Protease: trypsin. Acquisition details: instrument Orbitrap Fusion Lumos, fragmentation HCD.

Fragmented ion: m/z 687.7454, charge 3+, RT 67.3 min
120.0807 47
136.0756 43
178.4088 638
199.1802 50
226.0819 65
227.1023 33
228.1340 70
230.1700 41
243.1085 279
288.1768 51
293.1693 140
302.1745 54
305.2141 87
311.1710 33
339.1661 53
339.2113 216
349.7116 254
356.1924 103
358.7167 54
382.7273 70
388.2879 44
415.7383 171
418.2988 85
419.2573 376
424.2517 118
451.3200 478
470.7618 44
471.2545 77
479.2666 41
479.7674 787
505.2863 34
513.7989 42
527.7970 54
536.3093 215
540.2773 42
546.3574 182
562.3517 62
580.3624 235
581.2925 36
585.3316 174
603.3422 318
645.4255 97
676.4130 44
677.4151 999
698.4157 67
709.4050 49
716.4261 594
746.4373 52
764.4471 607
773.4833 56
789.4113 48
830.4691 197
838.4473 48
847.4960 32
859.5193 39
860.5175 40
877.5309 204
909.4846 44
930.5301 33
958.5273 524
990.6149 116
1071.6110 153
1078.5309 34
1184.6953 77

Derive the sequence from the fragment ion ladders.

For the precursor at m/z 687.7454 in charge state 3+, the neutral mass is 2060.214 Da.

y series (read from the C-terminus; start 19.018, water plus a proton):
y1 451.3200: +432.3022 = K(+304.21)
y2 580.3624: +129.0424 = E
y3 677.4151: +97.0527 = P
y4 764.4471: +87.0320 = S
y5 877.5309: +113.0838 = L/I
y6 990.6149: +113.0840 = L/I
MH+ exceeds the last y ion by 1070.61, corresponding to a gap (residues unknown)

b series from the N-terminal end, starting value H+ (1.007):
b1 419.2573: +418.2500 = N with the terminal +304.21
b3 603.3422: +184.0849 = maybe P + S; order not shown
b4 716.4261: +113.0839 = L/I
b5 830.4691: +114.0430 = N
b6 958.5273: +128.0582 = Q
b7 1071.6110: +113.0837 = L/I
b8 1184.6953: +113.0843 = L/I

What the steps support is (+304.21)-N[gap 184.0849]LNQLLLSPEK(+304.21); they leave the rest open. Leu and Ile weigh the same, so both are written L.

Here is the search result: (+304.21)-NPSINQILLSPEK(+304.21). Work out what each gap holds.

184.0849 = PS (calculated 184.085)
The peptide's calculated mass is 2060.213 Da.

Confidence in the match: 99%
Peak annotations:
  227.1023 int PE
  228.1340 int IN
  243.1085 int NQ
  305.2141 tag ion
  339.2113 y(3)²⁺
  356.1924 int INQ
  382.7273 y(4)²⁺
  419.2573 b(1)
  451.3200 y(1)
  540.2773 int PSINQ
  562.3517 y(2)-H2O
  580.3624 y(2)
  585.3316 b(3)-H2O
  603.3422 b(3)
  677.4151 y(3)
  698.4157 b(4)-H2O
  716.4261 b(4)
  746.4373 y(4)-H2O
  764.4471 y(4)
  830.4691 b(5)
  859.5193 y(5)-H2O
  860.5175 y(5)-H2O iso1
  877.5309 y(5)
  930.5301 a(6)
  958.5273 b(6)
  990.6149 y(6)
  1071.6110 b(7)
  1184.6953 b(8)